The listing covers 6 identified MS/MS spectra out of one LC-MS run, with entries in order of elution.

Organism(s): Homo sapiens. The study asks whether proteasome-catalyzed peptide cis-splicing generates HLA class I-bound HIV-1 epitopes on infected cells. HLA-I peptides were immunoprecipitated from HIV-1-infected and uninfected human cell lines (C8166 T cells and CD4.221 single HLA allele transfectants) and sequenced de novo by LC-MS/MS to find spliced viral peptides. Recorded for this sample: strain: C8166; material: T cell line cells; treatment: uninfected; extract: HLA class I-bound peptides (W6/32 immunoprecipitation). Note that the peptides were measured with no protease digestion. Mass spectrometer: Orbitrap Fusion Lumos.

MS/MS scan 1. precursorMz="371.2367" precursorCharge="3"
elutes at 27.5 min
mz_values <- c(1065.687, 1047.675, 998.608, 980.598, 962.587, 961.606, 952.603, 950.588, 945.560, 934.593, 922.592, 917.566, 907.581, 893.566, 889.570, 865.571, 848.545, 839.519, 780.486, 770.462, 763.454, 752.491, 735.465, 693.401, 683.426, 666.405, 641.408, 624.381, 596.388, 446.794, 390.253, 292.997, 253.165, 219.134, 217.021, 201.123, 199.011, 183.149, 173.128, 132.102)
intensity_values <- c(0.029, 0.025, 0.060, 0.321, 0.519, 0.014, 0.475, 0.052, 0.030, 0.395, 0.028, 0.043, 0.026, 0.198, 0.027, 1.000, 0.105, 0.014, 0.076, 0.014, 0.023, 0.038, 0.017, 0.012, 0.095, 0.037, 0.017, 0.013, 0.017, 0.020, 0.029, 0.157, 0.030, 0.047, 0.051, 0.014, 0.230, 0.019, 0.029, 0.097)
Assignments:
y(1)	132.102
y(2)	219.134
y(8)	998.608
b(5)	683.426
b(6)	780.486
b(7)	893.566
b(8)	980.598
y(2)-H2O	201.123
b(2)-NH3	253.165
b(5)-NH3	666.405
b(6)-NH3	763.454
b(8)-H2O	962.587
a(6)	752.491
a(7)	865.571
a(8)	952.603
Interpretation: IRKERPISL
Confidence: near certain
Formula: C49H90N16O13
From protein: C-Jun-amino-terminal kinase-interacting protein 4 (SPAG9, O60271)

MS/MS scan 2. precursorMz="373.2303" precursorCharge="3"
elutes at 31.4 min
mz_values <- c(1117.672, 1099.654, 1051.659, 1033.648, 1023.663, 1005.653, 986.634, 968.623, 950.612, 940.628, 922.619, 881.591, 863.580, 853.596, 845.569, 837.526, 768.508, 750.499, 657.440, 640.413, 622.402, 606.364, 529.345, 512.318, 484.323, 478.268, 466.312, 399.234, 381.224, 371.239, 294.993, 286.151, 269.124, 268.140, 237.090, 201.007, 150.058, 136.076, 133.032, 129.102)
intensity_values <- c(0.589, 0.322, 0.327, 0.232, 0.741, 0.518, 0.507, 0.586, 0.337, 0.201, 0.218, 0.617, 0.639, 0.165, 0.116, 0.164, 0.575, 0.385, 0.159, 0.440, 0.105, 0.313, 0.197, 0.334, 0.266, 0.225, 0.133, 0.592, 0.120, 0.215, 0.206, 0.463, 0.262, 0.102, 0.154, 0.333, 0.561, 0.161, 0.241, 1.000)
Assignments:
y(1)	150.058
y(2)	237.090
y(4)	478.268
y(5)	606.364
b(2)	286.151
b(3)	399.234
b(4)	512.318
b(5)	640.413
b(6)	768.508
b(7)	881.591
b(8)	968.623
b(2)-H2O	268.140
b(2)-NH3	269.124
b(3)-H2O	381.224
b(5)-H2O	622.402
b(6)-H2O	750.499
b(7)-H2O	863.580
b(8)-H2O	950.612
a(3)	371.239
a(4)	484.323
a(7)	853.596
a(8)	940.628
prec	1117.672
Interpretation: ERLIKKLSM
Confidence: near certain
Formula: C49H92N14O13S
From protein: Phosducin-like protein (PDCL, Q13371)

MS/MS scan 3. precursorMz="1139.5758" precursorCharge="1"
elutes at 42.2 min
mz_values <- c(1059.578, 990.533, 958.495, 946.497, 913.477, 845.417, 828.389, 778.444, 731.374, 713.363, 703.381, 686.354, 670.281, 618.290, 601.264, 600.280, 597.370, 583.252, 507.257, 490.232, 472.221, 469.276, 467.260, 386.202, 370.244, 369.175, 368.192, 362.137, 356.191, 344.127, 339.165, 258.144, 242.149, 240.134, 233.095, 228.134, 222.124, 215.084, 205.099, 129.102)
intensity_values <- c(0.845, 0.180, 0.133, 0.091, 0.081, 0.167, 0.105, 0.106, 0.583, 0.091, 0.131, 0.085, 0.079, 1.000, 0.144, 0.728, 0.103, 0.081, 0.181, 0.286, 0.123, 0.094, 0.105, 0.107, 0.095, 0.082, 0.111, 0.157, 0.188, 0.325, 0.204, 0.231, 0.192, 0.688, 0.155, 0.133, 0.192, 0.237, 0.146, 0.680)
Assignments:
y(6)	778.444
b(2)	233.095
b(3)	362.137
b(4)	490.232
b(5)	618.290
b(6)	731.374
b(7)	845.417
b(8)	958.495
b(4)-H2O	472.221
b(5)-H2O	600.280
b(5)-NH3	601.264
b(6)-H2O	713.363
b(7)-NH3	828.389
a(2)	205.099
a(6)	703.381
int. LN	228.134
int. EK-H2O	240.134
int. QL	242.149
int. EK	258.144
int. QLN	356.191
int. EKQ-H2O	368.192
int. KQL	370.244
int. EKQ	386.202
int. QLNL	469.276
Interpretation: MTEKQLNLY
Confidence: near certain
Formula: C50H82N12O16S
From protein: Succinate dehydrogenase assembly factor 2, mitochondrial (SDHAF2, Q9NX18)

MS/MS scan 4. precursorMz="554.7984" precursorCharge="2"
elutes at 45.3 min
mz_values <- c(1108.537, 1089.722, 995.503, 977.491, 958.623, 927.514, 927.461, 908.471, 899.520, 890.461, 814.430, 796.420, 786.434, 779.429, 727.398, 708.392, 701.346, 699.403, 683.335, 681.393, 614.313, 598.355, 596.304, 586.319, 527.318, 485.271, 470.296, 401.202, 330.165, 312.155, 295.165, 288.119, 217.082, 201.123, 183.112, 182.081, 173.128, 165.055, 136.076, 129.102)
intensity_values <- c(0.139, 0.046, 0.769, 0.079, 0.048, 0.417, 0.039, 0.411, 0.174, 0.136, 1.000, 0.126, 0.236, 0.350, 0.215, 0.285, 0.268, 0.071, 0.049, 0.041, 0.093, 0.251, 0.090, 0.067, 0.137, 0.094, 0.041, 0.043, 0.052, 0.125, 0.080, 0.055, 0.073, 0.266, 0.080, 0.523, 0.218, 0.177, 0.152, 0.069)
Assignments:
y(1)	182.081
y(2)	295.165
y(6)	708.392
y(7)	779.429
y(8)	908.471
y(9)	995.503
b(2)	201.123
b(3)	330.165
b(4)	401.202
b(6)	586.319
b(7)	701.346
b(8)	814.430
b(9)	927.514
y(8)-H2O	890.461
y(9)-H2O	977.491
b(2)-H2O	183.112
b(3)-H2O	312.155
b(7)-H2O	683.335
b(8)-H2O	796.420
a(2)	173.128
a(8)	786.434
a(9)	899.520
int. SE	217.082
int. SEA	288.119
int. KDLL	470.296
imm Y	136.076
Interpretation: ISEAGKDLLY
Confidence: near certain
Formula: C50H81N11O17
From protein: Centriolin (CNTRL, Q7Z7A1)

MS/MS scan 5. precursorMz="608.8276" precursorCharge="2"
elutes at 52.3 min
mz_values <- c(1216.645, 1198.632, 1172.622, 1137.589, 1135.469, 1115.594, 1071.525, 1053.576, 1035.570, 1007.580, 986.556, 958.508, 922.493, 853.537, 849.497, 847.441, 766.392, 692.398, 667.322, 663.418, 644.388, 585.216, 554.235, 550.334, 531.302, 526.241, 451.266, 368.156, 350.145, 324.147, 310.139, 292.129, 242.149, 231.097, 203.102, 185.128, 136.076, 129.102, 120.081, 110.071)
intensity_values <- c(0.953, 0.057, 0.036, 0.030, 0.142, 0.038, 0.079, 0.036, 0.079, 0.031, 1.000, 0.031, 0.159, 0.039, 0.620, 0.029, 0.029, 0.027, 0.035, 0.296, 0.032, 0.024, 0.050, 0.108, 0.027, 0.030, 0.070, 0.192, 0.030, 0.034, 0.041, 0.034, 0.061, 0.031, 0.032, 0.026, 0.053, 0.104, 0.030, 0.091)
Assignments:
y(3)	451.266
y(4)	550.334
y(5)	663.418
y(6)	849.497
y(7)	986.556
y(8)	1115.594
b(2)	231.097
b(3)	368.156
b(4)	554.235
b(5)	667.322
b(6)	766.392
b(7)	922.493
b(8)	1035.570
b(3)-H2O	350.145
a(2)	203.102
a(4)	526.241
a(8)	1007.580
prec	1216.645
int. HW	324.147
imm H	110.071
imm Y	136.076
Interpretation: TEHWLVRIY
Confidence: near certain
Formula: C58H85N15O14
From protein: Dolichyl-diphosphooligosaccharide--protein glycosyltransferase subunit STT3A (STT3A, P46977)

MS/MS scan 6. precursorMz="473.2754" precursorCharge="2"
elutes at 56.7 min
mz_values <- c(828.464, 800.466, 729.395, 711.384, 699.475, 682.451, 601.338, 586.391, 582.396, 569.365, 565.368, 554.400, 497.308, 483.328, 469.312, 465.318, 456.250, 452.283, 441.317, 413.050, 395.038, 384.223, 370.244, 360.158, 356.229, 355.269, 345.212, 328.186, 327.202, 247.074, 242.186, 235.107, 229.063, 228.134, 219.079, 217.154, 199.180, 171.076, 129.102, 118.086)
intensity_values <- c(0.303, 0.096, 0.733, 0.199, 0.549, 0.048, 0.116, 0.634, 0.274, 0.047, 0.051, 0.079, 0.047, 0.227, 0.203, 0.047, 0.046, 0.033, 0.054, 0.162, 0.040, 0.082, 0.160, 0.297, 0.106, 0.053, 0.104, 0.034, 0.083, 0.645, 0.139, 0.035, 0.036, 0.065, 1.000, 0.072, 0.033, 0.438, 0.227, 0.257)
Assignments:
y(1)	118.086
y(2)	217.154
y(3)	345.212
y(5)	586.391
y(6)	699.475
b(2)	247.074
b(3)	360.158
b(5)	601.338
b(6)	729.395
b(7)	828.464
y(3)-H2O	327.202
y(3)-NH3	328.186
y(5)-NH3	569.365
y(6)-NH3	682.451
b(2)-H2O	229.063
b(6)-H2O	711.384
a(2)	219.079
a(7)	800.466
int. QV	228.134
int. LK	242.186
int. ILK	355.269
int. KQV	356.229
int. LKQ	370.244
int. LKQV	469.312
int. ILKQ	483.328
Interpretation: DMILKQVV
Confidence: near certain
Formula: C42H76N10O12S
From protein: E3 ubiquitin-protein ligase HUWE1 (HUWE1, Q7Z6Z7)